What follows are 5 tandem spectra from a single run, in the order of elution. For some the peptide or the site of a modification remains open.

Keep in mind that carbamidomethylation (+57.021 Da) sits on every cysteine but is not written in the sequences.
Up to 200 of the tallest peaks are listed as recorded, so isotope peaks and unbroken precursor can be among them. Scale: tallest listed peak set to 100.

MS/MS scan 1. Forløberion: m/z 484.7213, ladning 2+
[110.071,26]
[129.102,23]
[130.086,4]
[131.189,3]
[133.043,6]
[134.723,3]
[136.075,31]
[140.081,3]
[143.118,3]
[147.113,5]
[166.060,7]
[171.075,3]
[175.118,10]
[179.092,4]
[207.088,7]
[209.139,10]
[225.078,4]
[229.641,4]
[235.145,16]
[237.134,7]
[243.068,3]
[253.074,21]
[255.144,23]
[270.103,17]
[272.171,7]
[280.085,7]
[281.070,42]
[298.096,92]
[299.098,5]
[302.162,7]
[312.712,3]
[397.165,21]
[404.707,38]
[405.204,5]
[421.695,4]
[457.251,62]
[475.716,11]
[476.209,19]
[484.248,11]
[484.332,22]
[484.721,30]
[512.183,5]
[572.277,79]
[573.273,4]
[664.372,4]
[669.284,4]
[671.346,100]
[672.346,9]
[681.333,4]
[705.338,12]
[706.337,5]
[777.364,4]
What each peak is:
| m/z | ion |
|---|---|
| 175.12 | y1 +R |
| 272.17 | y2 +P |
| 457.25 | y5 +GGA |
| 572.28 | y6 +D |
| 671.35 | y7 +V |
| 404.71 | y8++ +H |
| 298.10 | b2 +CH |
| 397.17 | b3 +V |
| 255.14 | y2-NH3 |
| 280.09 | b2-H2O |
| 133.04 | a1 |
| 270.10 | a2 |
| 475.72 | parent-H2O++ |
| 476.21 | parent-NH3++ |
| 484.72 | parent++ |
| 209.14 | int. HV-CO |
| 237.13 | int. HV |
| 110.07 | immonium H |
| 299.10 | b2 isotope |
| 405.20 | y8++ isotope |
| 672.35 | y7 isotope |
First choice: CHVDGGAPR, probability 99%

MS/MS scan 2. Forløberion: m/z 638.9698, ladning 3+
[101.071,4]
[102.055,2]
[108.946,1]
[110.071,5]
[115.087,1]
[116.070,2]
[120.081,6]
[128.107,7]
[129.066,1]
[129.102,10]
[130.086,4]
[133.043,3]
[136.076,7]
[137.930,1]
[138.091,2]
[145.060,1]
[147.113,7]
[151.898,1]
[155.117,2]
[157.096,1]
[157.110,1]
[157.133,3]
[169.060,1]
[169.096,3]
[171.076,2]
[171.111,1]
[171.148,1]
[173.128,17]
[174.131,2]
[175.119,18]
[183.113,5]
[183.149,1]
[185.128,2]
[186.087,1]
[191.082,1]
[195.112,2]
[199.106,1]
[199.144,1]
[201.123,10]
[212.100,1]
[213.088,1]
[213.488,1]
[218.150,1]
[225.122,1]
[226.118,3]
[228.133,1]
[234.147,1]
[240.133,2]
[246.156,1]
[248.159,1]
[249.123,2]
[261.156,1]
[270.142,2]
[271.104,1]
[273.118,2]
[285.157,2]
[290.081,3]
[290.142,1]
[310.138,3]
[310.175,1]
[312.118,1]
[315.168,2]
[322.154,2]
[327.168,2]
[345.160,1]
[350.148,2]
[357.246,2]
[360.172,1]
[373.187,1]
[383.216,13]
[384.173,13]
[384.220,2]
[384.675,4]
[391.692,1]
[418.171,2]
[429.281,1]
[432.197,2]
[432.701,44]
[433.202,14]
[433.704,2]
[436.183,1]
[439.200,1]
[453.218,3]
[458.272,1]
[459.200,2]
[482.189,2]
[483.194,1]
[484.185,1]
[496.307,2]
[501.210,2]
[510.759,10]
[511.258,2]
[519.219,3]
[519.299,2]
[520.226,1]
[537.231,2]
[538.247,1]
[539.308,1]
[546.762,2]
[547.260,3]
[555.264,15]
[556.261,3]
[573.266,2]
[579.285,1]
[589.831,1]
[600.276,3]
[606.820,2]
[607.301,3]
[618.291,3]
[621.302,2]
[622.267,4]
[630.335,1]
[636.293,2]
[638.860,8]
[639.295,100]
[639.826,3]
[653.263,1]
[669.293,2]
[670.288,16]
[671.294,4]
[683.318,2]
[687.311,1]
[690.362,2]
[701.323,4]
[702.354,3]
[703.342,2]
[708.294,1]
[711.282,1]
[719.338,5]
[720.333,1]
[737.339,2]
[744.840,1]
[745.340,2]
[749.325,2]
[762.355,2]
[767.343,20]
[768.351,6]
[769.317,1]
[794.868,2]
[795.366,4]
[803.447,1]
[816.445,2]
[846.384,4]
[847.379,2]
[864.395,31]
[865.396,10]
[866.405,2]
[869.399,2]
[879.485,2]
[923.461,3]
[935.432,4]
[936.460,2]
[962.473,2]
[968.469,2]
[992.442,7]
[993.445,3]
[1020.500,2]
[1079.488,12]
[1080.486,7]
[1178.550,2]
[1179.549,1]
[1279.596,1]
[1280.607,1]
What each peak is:
| m/z | ion |
|---|---|
| 175.12 | y1 +R |
| 246.16 | y2 +A |
| 383.22 | y3 +H |
| 555.26 | y5 +GD |
| 670.29 | y6 +D |
| 767.34 | y7 +P |
| 384.17 | y7++ |
| 864.40 | y8 +P |
| 432.70 | y8++ |
| 935.43 | y9 +A |
| 992.44 | y10 +G |
| 1079.49 | y11 +S |
| 1178.55 | y12 +V |
| 1279.60 | y13 +T |
| 201.12 | b2 +VT |
| 636.29 | b7 |
| 737.34 | b8 +T |
| 157.11 | y1-H2O |
| 653.26 | y6-NH3 |
| 749.33 | y7-H2O |
| 846.38 | y8-H2O |
| 183.11 | b2-H2O |
| 270.14 | b3-H2O |
| 327.17 | b4-H2O |
| 618.29 | b7-H2O |
| 719.34 | b8-H2O |
| 173.13 | a2 |
| 101.07 | int. GA-CO |
| 129.07 | int. GA |
| 145.06 | int. SG |
| 169.10 | int. AP |
| 195.11 | int. PP |
| 213.09 | int. PD |
| 226.12 | int. GAP |
| 249.12 | int. FT |
| 310.14 | int. PPD |
| 315.17 | int. VSGA |
| 482.19 | int. PPDGD |
| 110.07 | immonium H |
| 120.08 | immonium F |
| 174.13 | a2 isotope |
| 384.22 | y3 isotope |
| 384.68 | y7++ isotope |
| 433.20 | y8++ isotope |
| 433.70 | y8++ 2nd isotope |
| 483.19 | int. PPDGD isotope |
| 671.29 | y6 isotope |
| 768.35 | y7 isotope |
| 865.40 | y8 isotope |
| 866.41 | y8 2nd isotope |
| 993.45 | y10 isotope |
| 1080.49 | y11 isotope |
| 1179.55 | y12 isotope |
| 1280.61 | y13 isotope |
First choice: VTSGGSFTVSGAPPDGDHAR, probability 99%

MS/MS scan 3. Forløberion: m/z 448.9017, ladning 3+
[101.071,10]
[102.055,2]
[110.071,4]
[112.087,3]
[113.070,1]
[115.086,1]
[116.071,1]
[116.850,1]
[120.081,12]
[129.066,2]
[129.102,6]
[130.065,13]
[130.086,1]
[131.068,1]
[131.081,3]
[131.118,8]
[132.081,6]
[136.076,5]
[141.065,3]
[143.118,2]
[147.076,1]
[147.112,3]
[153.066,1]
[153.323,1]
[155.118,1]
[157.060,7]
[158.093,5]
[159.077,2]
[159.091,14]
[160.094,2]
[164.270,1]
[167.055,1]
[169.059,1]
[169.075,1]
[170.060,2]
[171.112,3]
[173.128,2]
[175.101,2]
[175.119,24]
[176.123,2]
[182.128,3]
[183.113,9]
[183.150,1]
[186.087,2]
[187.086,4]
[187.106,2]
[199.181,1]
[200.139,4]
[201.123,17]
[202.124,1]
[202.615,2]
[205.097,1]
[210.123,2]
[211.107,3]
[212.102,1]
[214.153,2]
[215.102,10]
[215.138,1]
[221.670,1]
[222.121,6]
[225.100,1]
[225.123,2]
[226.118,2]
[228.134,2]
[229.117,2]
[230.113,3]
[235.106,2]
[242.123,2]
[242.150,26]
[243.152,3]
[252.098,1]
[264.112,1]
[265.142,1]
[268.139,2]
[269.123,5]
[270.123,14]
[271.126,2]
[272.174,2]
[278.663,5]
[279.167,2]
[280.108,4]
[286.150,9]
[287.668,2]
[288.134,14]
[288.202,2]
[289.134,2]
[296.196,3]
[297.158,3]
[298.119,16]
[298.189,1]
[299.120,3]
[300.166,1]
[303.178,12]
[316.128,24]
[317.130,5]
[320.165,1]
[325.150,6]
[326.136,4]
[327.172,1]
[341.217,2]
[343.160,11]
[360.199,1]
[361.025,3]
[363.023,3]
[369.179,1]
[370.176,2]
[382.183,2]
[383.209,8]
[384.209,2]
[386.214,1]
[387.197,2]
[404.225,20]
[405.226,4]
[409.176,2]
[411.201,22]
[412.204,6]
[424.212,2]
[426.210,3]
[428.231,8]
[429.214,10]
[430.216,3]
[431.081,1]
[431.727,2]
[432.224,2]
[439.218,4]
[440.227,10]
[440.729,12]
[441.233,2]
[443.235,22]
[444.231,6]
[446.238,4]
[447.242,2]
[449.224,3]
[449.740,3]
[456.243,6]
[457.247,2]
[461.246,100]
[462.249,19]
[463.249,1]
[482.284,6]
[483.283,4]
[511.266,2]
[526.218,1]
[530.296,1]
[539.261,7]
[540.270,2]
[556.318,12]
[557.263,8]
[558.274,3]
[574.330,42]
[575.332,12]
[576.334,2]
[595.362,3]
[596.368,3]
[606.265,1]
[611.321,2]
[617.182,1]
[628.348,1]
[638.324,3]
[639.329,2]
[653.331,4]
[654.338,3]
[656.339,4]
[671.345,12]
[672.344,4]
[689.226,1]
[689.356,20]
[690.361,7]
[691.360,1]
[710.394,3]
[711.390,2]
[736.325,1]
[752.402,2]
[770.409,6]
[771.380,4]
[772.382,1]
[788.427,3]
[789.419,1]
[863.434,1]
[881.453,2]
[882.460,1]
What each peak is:
| m/z | ion |
|---|---|
| 175.12 | y1 +R |
| 303.18 | y2 +Q |
| 404.23 | y3 +T |
| 202.62 | y3++ |
| 461.25 | y4 +G |
| 574.33 | y5 +L |
| 287.67 | y5++ |
| 689.36 | y6 +D |
| 788.43 | y7 +V |
| 316.13 | b2 +EW |
| 429.21 | b3 +L |
| 656.34 | b5 +QV |
| 158.09 | y1-NH3 |
| 286.15 | y2-NH3 |
| 386.21 | y3-H2O |
| 387.20 | y3-NH3 |
| 443.24 | y4-H2O |
| 222.12 | y4-H2O++ |
| 556.32 | y5-H2O |
| 278.66 | y5-H2O++ |
| 671.35 | y6-H2O |
| 770.41 | y7-H2O |
| 298.12 | b2-H2O |
| 411.20 | b3-H2O |
| 539.26 | b4-H2O |
| 638.32 | b5-H2O |
| 102.06 | a1 |
| 288.13 | a2 |
| 628.35 | a5 |
| 131.08 | int. GT-CO |
| 141.07 | int. GT-H2O |
| 143.12 | int. LG-CO |
| 159.08 | int. GT |
| 171.11 | int. LG |
| 187.11 | int. VD-CO |
| 200.14 | int. QV-CO |
| 201.12 | int. DL-CO |
| 212.10 | int. TQ-H2O |
| 214.15 | int. LQ-CO |
| 215.10 | int. VD |
| 228.13 | int. QV |
| 229.12 | int. DL |
| 230.11 | int. TQ |
| 242.15 | int. LQ |
| 341.22 | int. LQV |
| 343.16 | int. QVD |
| 428.23 | int. WLQ |
| 456.24 | int. LQVD |
| 101.07 | immonium Q |
| 112.09 | immonium R-NH3 |
| 159.09 | immonium W |
| 160.09 | immonium W isotope |
| 176.12 | y1 isotope |
| 202.12 | int. DL-CO isotope |
| 243.15 | int. LQ isotope |
| 279.17 | y5-H2O++ isotope |
| 289.13 | a2 isotope |
| 299.12 | b2-H2O isotope |
| 317.13 | b2 isotope |
| 405.23 | y3 isotope |
| 412.20 | b3-H2O isotope |
| 430.22 | b3 isotope |
| 457.25 | int. LQVD isotope |
| 462.25 | y4 isotope |
| 463.25 | y4 2nd isotope |
| 575.33 | y5 isotope |
| 576.33 | y5 2nd isotope |
| 639.33 | b5-H2O isotope |
| 672.34 | y6-H2O isotope |
| 690.36 | y6 isotope |
| 691.36 | y6 2nd isotope |
First choice: EWLQVDLGTQR, probability 99%

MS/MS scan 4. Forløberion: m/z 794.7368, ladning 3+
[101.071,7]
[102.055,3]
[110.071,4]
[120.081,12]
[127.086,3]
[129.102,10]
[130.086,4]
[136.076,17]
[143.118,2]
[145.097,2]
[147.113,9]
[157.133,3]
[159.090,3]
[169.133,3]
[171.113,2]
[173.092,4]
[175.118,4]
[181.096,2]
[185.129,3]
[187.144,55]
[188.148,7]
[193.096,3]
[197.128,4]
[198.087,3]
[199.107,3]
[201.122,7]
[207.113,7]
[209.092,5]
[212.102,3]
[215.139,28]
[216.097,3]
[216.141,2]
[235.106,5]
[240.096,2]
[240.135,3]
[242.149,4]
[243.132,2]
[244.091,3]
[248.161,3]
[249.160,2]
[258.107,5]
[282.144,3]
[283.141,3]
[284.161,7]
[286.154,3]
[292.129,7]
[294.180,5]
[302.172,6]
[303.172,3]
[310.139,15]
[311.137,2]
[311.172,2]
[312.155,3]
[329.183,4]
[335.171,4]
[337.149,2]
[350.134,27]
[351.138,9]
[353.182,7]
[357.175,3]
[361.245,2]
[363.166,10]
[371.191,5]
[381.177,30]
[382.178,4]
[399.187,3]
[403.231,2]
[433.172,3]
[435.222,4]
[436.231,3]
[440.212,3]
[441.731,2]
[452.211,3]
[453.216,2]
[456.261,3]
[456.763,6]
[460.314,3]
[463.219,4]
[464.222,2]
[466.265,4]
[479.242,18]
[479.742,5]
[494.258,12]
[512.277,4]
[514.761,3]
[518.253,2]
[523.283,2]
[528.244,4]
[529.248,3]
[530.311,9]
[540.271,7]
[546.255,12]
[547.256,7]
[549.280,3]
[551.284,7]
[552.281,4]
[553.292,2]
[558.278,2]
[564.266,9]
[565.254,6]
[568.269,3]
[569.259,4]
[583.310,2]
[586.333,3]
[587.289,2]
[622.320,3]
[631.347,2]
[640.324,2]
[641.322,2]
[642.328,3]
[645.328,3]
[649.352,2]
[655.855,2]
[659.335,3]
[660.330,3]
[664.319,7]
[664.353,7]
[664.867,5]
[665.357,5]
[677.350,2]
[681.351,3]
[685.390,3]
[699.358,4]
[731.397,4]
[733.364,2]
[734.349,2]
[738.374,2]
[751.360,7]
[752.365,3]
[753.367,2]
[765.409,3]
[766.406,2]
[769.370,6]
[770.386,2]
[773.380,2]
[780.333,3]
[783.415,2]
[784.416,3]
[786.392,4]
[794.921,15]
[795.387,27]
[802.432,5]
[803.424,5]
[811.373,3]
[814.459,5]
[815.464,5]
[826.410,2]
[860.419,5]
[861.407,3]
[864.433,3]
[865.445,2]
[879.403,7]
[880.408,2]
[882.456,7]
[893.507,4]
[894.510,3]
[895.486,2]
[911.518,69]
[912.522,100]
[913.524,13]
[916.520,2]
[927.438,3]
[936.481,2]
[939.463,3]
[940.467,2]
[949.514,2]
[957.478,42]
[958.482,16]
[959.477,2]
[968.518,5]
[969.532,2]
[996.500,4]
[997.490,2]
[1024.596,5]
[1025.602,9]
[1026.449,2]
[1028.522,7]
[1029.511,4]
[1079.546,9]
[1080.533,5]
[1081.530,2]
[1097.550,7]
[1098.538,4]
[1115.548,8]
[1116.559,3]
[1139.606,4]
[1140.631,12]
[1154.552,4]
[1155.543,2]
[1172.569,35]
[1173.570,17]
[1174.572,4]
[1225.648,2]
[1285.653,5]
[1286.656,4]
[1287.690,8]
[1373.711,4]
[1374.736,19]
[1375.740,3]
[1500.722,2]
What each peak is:
| m/z | ion |
|---|---|
| 147.11 | y1 +K |
| 294.18 | y2 +F |
| 197.13 | y3++ +V |
| 530.31 | y4 +H |
| 645.33 | y5 +D |
| 860.42 | y7 +SQ |
| 957.48 | y8 +P |
| 479.24 | y8++ |
| 1028.52 | y9 +A |
| 514.76 | y9++ |
| 1115.55 | y10 +S |
| 558.28 | y10++ |
| 1172.57 | y11 +G |
| 1285.65 | y12 +I |
| 399.19 | b4 |
| 512.28 | b5 +L |
| 640.32 | b6 +Q |
| 769.37 | b7 +E |
| 882.46 | b8 +L |
| 996.50 | b9 +N |
| 1097.55 | b10 +T |
| 129.10 | y1-H2O |
| 130.09 | y1-NH3 |
| 939.46 | y8-H2O |
| 549.28 | y10-H2O++ |
| 1154.55 | y11-H2O |
| 209.09 | b2-H2O |
| 310.14 | b3-H2O |
| 381.18 | b4-H2O |
| 494.26 | b5-H2O |
| 622.32 | b6-H2O |
| 751.36 | b7-H2O |
| 1079.55 | b10-H2O |
| 1080.53 | b10-NH3 |
| 102.06 | a1 |
| 199.11 | a2 |
| 371.19 | a4 |
| 198.09 | int. GSA-H2O |
| 216.10 | int. GSA |
| 311.17 | int. LNT-H2O |
| 329.18 | int. LNT |
| 357.18 | int. ELN |
| 101.07 | immonium Q |
| 110.07 | immonium H |
| 120.08 | immonium F |
| 382.18 | b4-H2O isotope |
| 479.74 | y8++ isotope |
| 752.37 | b7-H2O isotope |
| 753.37 | b7-H2O 2nd isotope |
| 940.47 | y8-H2O isotope |
| 958.48 | y8 isotope |
| 959.48 | y8 2nd isotope |
| 1081.53 | b10-NH3 isotope |
| 1116.56 | y10 isotope |
| 1173.57 | y11 isotope |
| 1174.57 | y11 2nd isotope |
| 1286.66 | y12 isotope |
First choice: EPTALQELNTIGSAPSQDHVFK, probability 99%
Likely interfering peptide: TISFDIPPQEVLTK/2 at m/z 794.44, with b2 215.14, y2 248.16, b3 302.17, y3 361.25, y4 460.31, b5 564.27, b6 677.35, y8 911.52, y9 1024.60

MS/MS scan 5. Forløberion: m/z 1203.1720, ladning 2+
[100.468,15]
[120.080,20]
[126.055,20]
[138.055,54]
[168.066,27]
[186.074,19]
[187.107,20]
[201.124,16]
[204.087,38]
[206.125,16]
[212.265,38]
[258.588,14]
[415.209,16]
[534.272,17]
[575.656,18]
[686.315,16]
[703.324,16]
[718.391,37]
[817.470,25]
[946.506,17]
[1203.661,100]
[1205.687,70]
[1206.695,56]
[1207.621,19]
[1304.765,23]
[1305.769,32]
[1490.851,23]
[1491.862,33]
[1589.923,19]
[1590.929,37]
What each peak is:
| m/z | ion |
|---|---|
| 1205.69 | y11 |
| 1304.77 | y12 +V |
| 1490.85 | y14 +SV |
| 1589.92 | y15 +V |
| 703.32 | b7 |
| 201.12 | a2 |
| 534.27 | int. PAFFA |
| 120.08 | immonium F |
| 1206.70 | y11 isotope |
| 1305.77 | y12 isotope |
| 1491.86 | y14 isotope |
First choice: LDVSSNSIVSVVPAFFALAVELK, probability 60%

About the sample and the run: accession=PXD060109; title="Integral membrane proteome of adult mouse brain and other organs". The sample material stems from Mus musculus. Sample details: genotype: wild type; material: spleen; extract: integral membrane fraction (carbonate-extracted); time: adult. Enzyme: trypsin.